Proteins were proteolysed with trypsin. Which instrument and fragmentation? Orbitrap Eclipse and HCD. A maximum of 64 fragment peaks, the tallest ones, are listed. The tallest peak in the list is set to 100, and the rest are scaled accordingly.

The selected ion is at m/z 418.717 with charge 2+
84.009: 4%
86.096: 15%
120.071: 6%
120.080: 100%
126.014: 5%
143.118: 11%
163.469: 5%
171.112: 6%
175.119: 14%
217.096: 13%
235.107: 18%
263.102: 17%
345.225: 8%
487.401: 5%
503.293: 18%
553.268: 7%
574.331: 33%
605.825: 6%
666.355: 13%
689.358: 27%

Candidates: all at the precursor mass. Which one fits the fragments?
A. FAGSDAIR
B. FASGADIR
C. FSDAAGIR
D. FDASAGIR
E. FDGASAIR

D.

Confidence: very strong
Identified fragments:
* 175.12 = y1
* 345.23 = y3
* 503.29 = y5
* 574.33 = y6
* 689.36 = y7
* 263.10 = b2
* 235.11 = a2
* 143.12 = internal GI-CO
* 171.11 = internal GI
* 86.10 = immonium L/I
* 120.08 = immonium F